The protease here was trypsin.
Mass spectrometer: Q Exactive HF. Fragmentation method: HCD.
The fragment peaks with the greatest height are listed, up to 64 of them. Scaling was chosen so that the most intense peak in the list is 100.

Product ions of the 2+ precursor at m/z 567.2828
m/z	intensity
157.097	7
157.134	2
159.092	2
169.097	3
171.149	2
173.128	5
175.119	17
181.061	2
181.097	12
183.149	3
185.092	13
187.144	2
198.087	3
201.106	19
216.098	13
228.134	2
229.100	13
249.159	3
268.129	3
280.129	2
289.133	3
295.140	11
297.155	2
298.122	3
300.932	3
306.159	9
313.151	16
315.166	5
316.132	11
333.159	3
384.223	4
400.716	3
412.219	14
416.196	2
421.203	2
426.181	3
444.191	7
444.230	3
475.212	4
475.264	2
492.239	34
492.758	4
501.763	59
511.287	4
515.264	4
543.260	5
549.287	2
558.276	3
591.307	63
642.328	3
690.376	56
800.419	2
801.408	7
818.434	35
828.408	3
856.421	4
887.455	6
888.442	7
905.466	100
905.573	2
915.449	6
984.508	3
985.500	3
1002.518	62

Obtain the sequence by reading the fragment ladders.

The precursor has m/z 567.2828 and charge 2+, which gives a neutral mass of 1132.551 Da.

The y ions, taken from the C-terminus, build up from water plus a proton (19.018):
y1 175.119: +156.101 = R
y2 306.159: +131.040 = M
y3 492.239: +186.080 = W
y4 591.307: +99.068 = V
y5 690.376: +99.069 = V
y6 818.434: +128.058 = Q
y7 905.466: +87.032 = S
y8 1002.518: +97.052 = P
Step from the final y ion to the whole peptide (MH+): 131.04 = M

Starting from a proton (1.007), the b series reads from the N-terminus:
b2 229.100: +228.093 = a gap that could be D + L/I, or E + V, or M + P, or N + N
b3 316.132: +87.032 = S
b4 444.191: +128.059 = Q
b5 543.260: +99.069 = V
b6 642.328: +99.068 = V
b7 828.408: +186.080 = W
Gap from the last b ion to MH+ - H2O: 287.14 = a gap that could be M + R, or T + W

The match is the peptide MPSQVVWMR. Its calculated mass is 1132.552 Da.

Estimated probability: 99%
Labelled peaks:
157.10	int(PS-28)
159.09	imm W
175.12	y_1
185.09	int(PS)
198.09	int(SQ-18)
201.11	a_2
216.10	int(SQ)
228.13	int(QV)
229.10	b_2
289.13	y_2-17
295.14	int(PSQ-18)
297.16	int(SQV-18)
298.12	b_3-18
306.16	y_2
313.15	int(PSQ)
315.17	int(SQV)
316.13	b_3
412.22	int(PSQV)
416.20	a_4
426.18	b_4-18
444.19	b_4
444.23	y_7-18^2+
475.21	y_3-17
492.24	y_3
492.76	y_8-18^2+
501.76	y_8^2+
511.29	int(PSQVV)
515.26	a_5
543.26	b_5
558.28	precursor-18^2+
591.31	y_4
642.33	b_6
690.38	y_5
801.41	y_6-17
818.43	y_6
828.41	b_7
887.46	y_7-18
888.44	y_7-17
905.47	y_7
984.51	y_8-18
985.50	y_8-17
1002.52	y_8